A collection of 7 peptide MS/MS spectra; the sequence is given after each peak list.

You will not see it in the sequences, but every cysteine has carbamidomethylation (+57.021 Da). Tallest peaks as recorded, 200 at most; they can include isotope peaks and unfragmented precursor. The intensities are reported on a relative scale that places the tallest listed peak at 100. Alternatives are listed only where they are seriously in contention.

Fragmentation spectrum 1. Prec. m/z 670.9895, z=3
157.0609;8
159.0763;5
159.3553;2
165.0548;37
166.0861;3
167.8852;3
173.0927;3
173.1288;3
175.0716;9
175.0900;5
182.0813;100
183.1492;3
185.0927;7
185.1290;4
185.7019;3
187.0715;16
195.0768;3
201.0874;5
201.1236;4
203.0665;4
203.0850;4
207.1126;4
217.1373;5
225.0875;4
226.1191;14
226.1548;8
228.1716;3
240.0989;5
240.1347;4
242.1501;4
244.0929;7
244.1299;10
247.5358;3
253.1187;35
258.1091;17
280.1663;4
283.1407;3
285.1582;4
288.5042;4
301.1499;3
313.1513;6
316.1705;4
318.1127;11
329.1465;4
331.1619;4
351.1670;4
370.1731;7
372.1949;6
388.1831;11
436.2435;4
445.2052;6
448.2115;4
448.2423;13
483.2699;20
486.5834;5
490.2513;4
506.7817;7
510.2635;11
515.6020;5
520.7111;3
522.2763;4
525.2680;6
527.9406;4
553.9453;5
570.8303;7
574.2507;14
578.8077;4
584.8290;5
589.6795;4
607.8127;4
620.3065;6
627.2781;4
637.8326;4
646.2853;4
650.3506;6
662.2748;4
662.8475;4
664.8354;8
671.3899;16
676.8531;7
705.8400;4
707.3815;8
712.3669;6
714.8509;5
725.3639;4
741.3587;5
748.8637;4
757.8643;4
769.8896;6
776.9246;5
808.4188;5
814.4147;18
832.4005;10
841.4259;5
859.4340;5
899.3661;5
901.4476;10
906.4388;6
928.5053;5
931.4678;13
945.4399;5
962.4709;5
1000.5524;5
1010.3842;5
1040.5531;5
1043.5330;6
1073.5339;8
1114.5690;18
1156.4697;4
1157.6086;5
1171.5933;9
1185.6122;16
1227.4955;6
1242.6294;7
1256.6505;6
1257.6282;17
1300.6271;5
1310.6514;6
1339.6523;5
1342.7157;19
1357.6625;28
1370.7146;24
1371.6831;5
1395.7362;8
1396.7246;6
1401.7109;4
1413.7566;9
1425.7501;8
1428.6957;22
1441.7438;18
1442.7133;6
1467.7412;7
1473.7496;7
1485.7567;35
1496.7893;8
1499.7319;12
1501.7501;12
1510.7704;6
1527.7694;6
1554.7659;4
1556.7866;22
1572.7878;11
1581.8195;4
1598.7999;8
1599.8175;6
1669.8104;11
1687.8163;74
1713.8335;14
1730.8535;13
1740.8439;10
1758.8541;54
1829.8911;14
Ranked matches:
  SDKGGEAGSRKPSIMADAAY - almost certain
Modifications: none
Precursor mass error: -0.5 ppm
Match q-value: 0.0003
Source protein: Hydroxysteroid dehydrogenase-like protein 2 (dhs-6, Q09979)
Organism: Caenorhabditis elegans
Marked peaks:
  166.0861 b3^2+
  175.0716 a2
  182.0813 y1
  203.0665 b2
  240.0989 GEA-H2O internal
  244.0929 GGE internal
  253.1187 y2
  258.1091 GEA internal
  301.1499 DKG internal
  313.1513 b3-H2O
  316.1705 IMA internal
  318.1127 MAD internal
  329.1465 ADAA internal
  331.1619 b3
  370.1731 b4-H2O
  388.1831 b4
  445.2052 b5
  574.2507 b6
  620.3065 b13-H2O^2+
  627.2781 b7-H2O
  676.8531 b14-H2O^2+
  832.4005 y17-NH3^2+
  906.4388 b19-H2O^2+
  945.4399 b10
  962.4709 y19^2+
  1073.5339 b11
  1257.6282 b13
  1342.7157 a14
  1370.7146 b14
  1473.7496 a15
  1501.7501 b15
  1554.7659 b16-H2O
  1572.7878 b16
  1669.8104 b17-H2O
  1687.8163 b17
  1730.8535 a18
  1740.8439 b18-H2O
  1758.8541 b18
  1829.8911 b19

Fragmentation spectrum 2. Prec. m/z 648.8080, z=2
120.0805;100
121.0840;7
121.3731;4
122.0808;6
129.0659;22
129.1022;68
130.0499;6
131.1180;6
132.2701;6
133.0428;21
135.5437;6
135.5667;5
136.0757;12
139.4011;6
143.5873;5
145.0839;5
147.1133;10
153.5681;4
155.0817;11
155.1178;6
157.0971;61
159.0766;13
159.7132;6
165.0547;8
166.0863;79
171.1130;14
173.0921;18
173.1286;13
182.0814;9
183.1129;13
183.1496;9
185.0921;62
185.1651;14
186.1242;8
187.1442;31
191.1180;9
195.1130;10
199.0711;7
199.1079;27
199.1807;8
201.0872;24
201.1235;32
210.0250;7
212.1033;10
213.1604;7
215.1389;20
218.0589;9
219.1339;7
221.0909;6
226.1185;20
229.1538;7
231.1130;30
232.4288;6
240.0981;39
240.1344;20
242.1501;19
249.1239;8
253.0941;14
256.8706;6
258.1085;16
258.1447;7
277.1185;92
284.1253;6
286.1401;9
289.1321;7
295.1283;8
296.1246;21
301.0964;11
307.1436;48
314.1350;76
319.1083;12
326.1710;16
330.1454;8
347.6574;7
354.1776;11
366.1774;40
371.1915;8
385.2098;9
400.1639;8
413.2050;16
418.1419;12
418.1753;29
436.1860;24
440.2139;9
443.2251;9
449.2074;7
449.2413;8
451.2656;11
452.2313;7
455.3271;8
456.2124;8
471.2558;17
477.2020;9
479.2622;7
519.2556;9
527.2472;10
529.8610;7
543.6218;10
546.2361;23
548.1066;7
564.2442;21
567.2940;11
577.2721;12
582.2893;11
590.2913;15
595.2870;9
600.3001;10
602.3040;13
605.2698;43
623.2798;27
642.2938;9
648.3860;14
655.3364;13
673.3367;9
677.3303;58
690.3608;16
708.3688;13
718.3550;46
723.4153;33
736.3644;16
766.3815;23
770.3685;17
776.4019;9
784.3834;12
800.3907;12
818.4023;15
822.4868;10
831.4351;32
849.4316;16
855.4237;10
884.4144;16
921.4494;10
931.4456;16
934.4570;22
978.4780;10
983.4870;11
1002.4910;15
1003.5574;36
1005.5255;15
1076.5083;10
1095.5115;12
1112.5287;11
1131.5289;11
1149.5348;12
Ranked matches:
  SPEVNKEFAEF - almost certain
Modifications: none
Precursor mass error: -1.5 ppm
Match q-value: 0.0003
Marked peaks:
  120.0805 immonium F
  121.0840 immonium F M+1
  157.0971 a2
  166.0863 y1
  185.0921 b2
  277.1185 y2-H2O
  286.1401 a3
  295.1283 y2
  296.1246 b3-H2O
  314.1350 b3
  326.1710 PEV internal
  385.2098 a4
  413.2050 b4
  440.2139 PEVN internal
  471.2558 EVNK internal
  477.2020 EFAE internal
  519.2556 NKEF internal
  527.2472 b5
  655.3364 b6
  766.3815 b7-H2O
  770.3685 y6
  784.3834 b7
  884.4144 y7
  931.4456 b8
  983.4870 y8
  1002.4910 b9
  1095.5115 y9-NH3
  1112.5287 y9
  1131.5289 b10

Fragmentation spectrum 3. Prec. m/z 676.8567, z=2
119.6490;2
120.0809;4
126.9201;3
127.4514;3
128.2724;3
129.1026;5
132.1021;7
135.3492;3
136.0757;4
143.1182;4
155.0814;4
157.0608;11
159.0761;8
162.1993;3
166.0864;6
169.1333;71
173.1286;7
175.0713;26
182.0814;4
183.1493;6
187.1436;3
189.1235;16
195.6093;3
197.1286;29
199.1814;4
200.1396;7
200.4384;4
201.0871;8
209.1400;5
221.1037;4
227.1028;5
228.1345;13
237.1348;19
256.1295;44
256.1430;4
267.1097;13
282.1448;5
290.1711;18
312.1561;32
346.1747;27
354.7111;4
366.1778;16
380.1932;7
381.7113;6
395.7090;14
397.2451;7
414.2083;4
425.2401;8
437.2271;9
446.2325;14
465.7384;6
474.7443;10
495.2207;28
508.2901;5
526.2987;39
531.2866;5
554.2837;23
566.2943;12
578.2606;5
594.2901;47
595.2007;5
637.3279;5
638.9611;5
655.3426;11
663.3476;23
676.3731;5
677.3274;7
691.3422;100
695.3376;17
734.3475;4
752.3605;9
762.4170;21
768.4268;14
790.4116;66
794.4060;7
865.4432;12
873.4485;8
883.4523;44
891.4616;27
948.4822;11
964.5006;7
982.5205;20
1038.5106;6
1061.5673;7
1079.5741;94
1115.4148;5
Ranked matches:
  SSVPVDIEHVTGL - almost certain
Modifications: none
Precursor mass error: +0.4 ppm
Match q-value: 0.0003
Source protein: Domain of unknown function WSN domain-containing protein (CELE_M162.7, H2L2I7)
Organism: Caenorhabditis elegans
Marked peaks:
  132.1021 y1
  157.0608 b2-H2O
  175.0713 b2
  189.1235 y2
  256.1295 b3-H2O
  290.1711 y3
  312.1561 PVD internal
  366.1778 EHV internal
  380.1932 IEH internal
  425.2401 PVDI internal
  495.2207 DIEH internal
  508.2901 y5-H2O
  526.2987 y5
  531.2866 y10-H2O^2+
  554.2837 PVDIE internal
  637.3279 y6-H2O
  655.3426 y6
  691.3422 PVDIEH internal
  768.4268 y7
  865.4432 y8-H2O
  883.4523 y8
  982.5205 y9
  1061.5673 y10-H2O
  1079.5741 y10

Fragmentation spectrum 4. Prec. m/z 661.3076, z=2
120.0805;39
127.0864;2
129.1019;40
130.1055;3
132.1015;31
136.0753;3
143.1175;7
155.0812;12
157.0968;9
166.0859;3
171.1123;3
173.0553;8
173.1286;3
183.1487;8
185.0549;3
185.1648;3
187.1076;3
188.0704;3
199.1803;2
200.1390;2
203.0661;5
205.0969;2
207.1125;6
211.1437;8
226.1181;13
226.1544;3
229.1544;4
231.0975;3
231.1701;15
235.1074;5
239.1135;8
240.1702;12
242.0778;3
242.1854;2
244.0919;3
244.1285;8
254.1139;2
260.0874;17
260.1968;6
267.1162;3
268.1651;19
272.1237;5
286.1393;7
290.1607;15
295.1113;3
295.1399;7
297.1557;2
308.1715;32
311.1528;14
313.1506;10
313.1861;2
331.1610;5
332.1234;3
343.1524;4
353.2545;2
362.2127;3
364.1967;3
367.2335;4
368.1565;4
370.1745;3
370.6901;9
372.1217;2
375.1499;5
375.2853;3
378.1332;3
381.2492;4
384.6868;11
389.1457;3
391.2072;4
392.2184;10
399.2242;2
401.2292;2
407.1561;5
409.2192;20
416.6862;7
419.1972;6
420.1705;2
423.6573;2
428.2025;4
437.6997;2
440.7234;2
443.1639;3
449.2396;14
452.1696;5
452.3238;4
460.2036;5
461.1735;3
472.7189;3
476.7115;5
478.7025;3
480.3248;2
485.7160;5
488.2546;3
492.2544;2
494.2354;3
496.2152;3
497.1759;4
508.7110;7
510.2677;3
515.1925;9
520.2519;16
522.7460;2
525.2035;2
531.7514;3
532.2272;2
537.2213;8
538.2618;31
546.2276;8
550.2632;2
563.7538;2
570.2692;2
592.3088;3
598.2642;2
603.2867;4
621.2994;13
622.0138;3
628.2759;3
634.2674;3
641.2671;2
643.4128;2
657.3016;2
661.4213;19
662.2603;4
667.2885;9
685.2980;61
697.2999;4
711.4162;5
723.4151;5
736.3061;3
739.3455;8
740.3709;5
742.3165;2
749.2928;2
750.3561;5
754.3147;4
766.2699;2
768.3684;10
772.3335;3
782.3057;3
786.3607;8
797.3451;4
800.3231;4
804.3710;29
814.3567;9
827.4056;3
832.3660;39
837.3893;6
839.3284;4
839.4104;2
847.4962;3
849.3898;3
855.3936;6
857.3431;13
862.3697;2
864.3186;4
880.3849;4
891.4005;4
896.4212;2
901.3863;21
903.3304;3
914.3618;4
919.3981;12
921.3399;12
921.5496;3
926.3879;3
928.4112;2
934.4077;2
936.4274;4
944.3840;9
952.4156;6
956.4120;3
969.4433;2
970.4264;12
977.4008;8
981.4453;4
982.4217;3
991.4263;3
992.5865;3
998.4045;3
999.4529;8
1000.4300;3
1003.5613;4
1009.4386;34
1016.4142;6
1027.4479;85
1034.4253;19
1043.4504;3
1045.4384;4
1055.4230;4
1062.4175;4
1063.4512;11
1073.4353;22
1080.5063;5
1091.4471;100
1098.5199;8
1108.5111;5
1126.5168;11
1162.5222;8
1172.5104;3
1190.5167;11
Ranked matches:
  GIHTEM(+15.99)FSDGVL - almost certain
Modifications: oxidation on M6
Precursor mass error: -1.0 ppm
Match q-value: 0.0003
Source protein: Acetyl-CoA hydrolase (acer-1, Q18599)
Organism: Caenorhabditis elegans
Marked peaks:
  120.0805 immonium F
  129.1019 GV-CO internal
  130.1055 GV-CO internal M+1
  132.1015 y1
  143.1175 a2
  157.0968 GV internal
  171.1123 b2
  173.0553 DG internal
  185.0549 SD-H2O internal
  203.0661 SD internal
  207.1125 FS-CO internal
  231.0975 TE internal
  231.1701 y2
  235.1074 FS internal
  239.1135 HT internal
  242.0778 SDG-H2O internal
  260.0874 SDG internal
  267.1162 M(+15.99)F-CO internal
  272.1237 DGV internal
  290.1607 b3-H2O
  295.1113 M(+15.99)F internal
  308.1715 b3
  343.1524 b6^2+
  368.1565 HTE internal
  378.1332 TEM(+15.99) internal
  391.2072 b4-H2O
  407.1561 FSDG internal
  409.2192 b4
  416.6862 b7^2+
  460.2036 b8^2+
  508.7110 b9-H2O^2+
  510.2677 a5
  515.1925 HTEM(+15.99) internal
  520.2519 b5-H2O
  525.2035 TEM(+15.99)F internal
  537.2213 b10-H2O^2+
  538.2618 b5
  546.2276 b10^2+
  621.2994 b6-CH4SO
  657.3016 a6
  667.2885 b6-H2O
  685.2980 b6
  768.3684 b7-CH4SO
  804.3710 a7
  814.3567 b7-H2O
  832.3660 b7
  891.4005 a8
  901.3863 b8-H2O
  919.3981 b8
  970.4264 b9-CH4SO
  1016.4142 b9-H2O
  1027.4479 b10-CH4SO
  1034.4253 b9
  1063.4512 a10
  1073.4353 b10-H2O
  1091.4471 b10
  1126.5168 b11-CH4SO
  1162.5222 a11
  1172.5104 b11-H2O
  1190.5167 b11

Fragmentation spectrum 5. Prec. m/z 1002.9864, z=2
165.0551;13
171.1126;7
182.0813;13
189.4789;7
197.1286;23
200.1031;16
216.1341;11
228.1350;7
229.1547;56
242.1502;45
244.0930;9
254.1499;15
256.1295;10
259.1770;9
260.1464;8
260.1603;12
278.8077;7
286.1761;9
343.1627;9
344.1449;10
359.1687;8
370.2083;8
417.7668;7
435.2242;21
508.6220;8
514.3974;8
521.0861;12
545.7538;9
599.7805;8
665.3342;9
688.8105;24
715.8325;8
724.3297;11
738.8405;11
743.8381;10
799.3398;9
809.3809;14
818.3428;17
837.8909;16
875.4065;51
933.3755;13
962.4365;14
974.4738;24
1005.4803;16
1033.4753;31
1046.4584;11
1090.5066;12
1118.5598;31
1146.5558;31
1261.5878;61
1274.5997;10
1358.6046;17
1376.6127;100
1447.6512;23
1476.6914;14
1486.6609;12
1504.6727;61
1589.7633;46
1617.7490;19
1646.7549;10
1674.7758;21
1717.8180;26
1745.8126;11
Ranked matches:
  SKIDRCDSALDDAGLGAQL - almost certain
Modifications: only the fixed ones
Precursor mass error: +0.0 ppm
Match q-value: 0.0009
Source protein: CSD domain-containing protein (cey-3, P91398)
Organism: Caenorhabditis elegans
Marked peaks:
  171.1126 GL internal
  200.1031 AQ internal
  216.1341 b2
  228.1350 GLG internal
  242.1502 y2-H2O
  244.0930 DAG internal
  260.1603 y2
  344.1449 LDD internal
  370.2083 y4-H2O
  688.8105 b12^2+
  724.3297 b13^2+
  743.8381 b14-H2O^2+
  809.3809 b15^2+
  837.8909 b16^2+
  875.4065 b7
  962.4365 b8
  1005.4803 a9
  1033.4753 b9
  1118.5598 a10
  1146.5558 b10
  1261.5878 b11
  1358.6046 b12-H2O
  1376.6127 b12
  1447.6512 b13
  1486.6609 b14-H2O
  1504.6727 b14
  1589.7633 a15
  1617.7490 b15
  1674.7758 b16
  1717.8180 a17
  1745.8126 b17

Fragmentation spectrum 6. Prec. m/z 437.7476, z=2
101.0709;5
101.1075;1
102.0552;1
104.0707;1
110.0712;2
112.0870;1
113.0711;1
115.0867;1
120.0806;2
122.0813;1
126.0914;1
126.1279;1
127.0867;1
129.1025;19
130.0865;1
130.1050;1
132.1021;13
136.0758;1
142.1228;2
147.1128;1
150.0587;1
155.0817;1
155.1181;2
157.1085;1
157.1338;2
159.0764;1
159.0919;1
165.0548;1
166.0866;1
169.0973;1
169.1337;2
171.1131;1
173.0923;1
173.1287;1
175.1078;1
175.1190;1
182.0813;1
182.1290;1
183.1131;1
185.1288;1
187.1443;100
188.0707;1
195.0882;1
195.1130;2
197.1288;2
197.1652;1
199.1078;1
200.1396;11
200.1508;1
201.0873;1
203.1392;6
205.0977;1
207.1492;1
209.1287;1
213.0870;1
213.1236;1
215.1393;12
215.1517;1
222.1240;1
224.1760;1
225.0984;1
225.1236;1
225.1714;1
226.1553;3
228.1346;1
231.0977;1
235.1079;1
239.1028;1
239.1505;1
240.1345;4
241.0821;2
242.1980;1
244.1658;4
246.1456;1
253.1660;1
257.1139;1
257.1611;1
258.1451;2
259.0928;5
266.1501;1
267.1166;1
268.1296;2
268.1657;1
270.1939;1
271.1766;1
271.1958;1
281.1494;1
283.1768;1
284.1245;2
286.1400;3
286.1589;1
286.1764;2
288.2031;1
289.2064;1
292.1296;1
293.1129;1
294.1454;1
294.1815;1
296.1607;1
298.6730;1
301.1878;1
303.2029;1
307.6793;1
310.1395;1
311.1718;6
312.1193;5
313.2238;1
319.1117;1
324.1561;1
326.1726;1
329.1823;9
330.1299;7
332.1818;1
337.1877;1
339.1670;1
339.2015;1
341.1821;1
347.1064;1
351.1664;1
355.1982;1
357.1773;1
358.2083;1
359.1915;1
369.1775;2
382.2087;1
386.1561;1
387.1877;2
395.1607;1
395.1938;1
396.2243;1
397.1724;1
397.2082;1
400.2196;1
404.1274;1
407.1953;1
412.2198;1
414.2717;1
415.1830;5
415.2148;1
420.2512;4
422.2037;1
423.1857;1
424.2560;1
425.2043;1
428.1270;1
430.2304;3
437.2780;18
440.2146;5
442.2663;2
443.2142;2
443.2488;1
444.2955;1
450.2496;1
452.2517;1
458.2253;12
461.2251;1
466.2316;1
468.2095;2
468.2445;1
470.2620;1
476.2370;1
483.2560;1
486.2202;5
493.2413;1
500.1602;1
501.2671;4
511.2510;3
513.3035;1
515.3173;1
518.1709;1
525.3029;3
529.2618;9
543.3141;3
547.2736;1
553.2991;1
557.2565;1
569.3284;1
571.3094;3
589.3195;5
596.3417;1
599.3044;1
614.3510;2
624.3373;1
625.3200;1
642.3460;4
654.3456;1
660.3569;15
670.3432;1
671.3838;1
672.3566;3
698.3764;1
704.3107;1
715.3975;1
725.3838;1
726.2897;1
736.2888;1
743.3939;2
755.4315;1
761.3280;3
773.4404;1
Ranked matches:
  TLAKEEAL - almost certain
Modifications: none
Precursor mass error: -0.1 ppm
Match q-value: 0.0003
Source protein: Putative aminopeptidase W07G4.4 (lap-2, Q27245)
Organism: Caenorhabditis elegans
Marked peaks:
  101.1075 immonium K
  102.0552 immonium E
  132.1021 y1
  173.0923 EA-CO internal
  185.1288 y2-H2O
  187.1443 a2
  197.1288 b2-H2O
  200.1396 AK internal
  201.0873 EA internal
  203.1392 y2
  215.1393 b2
  231.0977 EE-CO internal
  240.1345 KE-H2O internal
  241.0821 EE-H2O internal
  258.1451 KE internal
  259.0928 EE internal
  268.1657 b3-H2O
  286.1589 y5-H2O^2+
  286.1764 b3
  311.1718 AKE-H2O internal
  312.1193 EEA-H2O internal
  313.2238 LAK internal
  329.1823 AKE internal
  330.1299 EEA internal
  332.1818 y3
  369.1775 KEE-H2O internal
  387.1877 KEE internal
  414.2717 b4
  442.2663 LAKE internal
  443.2142 y4-H2O
  458.2253 AKEE internal
  461.2251 y4
  515.3173 a5
  525.3029 b5-H2O
  543.3141 b5
  571.3094 y5-H2O
  589.3195 y5
  642.3460 y6-H2O
  654.3456 b6-H2O
  660.3569 y6
  672.3566 b6
  715.3975 a7
  725.3838 b7-H2O
  743.3939 b7
  755.4315 y7-H2O
  773.4404 y7

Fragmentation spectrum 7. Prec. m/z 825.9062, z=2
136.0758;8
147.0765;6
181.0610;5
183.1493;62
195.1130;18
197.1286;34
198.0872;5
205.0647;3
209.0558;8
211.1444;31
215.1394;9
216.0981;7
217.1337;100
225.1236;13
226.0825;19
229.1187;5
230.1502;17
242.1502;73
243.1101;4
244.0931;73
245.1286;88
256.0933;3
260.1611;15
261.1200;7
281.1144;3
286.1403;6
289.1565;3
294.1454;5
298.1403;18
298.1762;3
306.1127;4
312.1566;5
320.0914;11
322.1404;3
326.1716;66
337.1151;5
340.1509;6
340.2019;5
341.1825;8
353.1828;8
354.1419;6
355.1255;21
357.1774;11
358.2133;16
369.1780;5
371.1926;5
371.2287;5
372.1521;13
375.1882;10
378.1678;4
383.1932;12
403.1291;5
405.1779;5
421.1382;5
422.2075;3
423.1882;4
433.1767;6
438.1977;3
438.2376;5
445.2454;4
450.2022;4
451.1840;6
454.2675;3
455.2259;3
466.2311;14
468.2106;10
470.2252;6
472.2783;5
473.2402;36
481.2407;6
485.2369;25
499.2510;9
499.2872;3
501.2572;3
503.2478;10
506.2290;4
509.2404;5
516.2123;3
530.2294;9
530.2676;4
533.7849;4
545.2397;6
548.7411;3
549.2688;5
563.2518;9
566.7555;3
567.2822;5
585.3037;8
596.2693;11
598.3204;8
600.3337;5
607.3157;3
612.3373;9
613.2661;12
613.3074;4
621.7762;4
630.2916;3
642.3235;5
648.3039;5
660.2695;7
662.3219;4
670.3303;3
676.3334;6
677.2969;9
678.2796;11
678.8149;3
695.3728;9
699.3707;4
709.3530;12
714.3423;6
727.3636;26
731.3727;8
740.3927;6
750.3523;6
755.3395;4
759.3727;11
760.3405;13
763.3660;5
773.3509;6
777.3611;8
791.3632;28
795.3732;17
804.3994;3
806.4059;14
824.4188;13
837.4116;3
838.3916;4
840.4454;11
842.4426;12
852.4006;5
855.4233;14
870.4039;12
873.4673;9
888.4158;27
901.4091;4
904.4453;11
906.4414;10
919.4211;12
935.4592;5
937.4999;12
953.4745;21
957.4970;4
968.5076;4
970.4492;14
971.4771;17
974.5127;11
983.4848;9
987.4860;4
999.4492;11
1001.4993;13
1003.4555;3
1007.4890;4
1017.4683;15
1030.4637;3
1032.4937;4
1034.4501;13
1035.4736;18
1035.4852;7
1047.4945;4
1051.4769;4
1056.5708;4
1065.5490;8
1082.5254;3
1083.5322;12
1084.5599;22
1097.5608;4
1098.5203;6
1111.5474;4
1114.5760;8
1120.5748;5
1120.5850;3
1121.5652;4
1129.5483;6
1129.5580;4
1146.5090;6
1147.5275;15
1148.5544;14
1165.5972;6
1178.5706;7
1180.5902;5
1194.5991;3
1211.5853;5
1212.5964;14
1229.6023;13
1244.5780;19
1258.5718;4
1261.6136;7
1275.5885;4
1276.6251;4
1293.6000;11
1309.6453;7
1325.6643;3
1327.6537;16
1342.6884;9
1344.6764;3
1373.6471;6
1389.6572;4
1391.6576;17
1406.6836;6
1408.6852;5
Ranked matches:
  FPLDGM(+15.99)TKEIQDQL - almost certain
Modifications: oxidation on M6
Precursor mass error: +0.5 ppm
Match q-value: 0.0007
Source protein: Probable arginine kinase F46H5.3 (F46H5.3, Q10454)
Organism: Caenorhabditis elegans
Marked peaks:
  217.1337 a2
  242.1502 y2-H2O
  245.1286 b2
  260.1611 y2
  286.1403 LDG internal
  306.1127 GM(+15.99)T internal
  320.0914 DGM(+15.99) internal
  326.1716 PLD internal
  340.2019 b3-H2O
  353.1828 EIQ-H2O internal
  357.1774 y3-H2O
  358.2133 b3
  371.1926 EIQ internal
  371.2287 KEI internal
  372.1521 QDQ internal
  375.1882 y3
  383.1932 PLDG internal
  421.1382 DGM(+15.99)T internal
  433.1767 LDGM(+15.99) internal
  445.2454 a4
  455.2259 b4-H2O
  472.2783 TKEI internal
  473.2402 b4
  485.2369 y4-H2O
  499.2872 KEIQ internal
  503.2478 y4
  506.2290 M(+15.99)TKE internal
  509.2404 b9-H2O^2+
  530.2294 PLDGM(+15.99) internal
  598.3204 y5-H2O
  677.2969 b6
  714.3423 b7-CH4SO
  727.3636 y6-H2O
  760.3405 b7-H2O
  842.4426 b8-CH4SO
  873.4673 y7
  906.4414 b8
  957.4970 y8-NH3
  974.5127 y8
  1007.4890 a9
  1017.4683 b9-H2O
  1035.4852 b9
  1114.5760 y10-CH4SO
  1178.5706 y10
  1229.6023 y11-CH4SO
  1275.5885 y11-H2O
  1276.6251 b11
  1293.6000 y11
  1327.6537 b12-CH4SO
  1342.6884 y12-CH4SO
  1373.6471 b12-H2O
  1389.6572 y12-NH3
  1391.6576 b12
  1406.6836 y12

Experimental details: The sample was prepared from Caenorhabditis elegans. Digestion: chymotrypsin.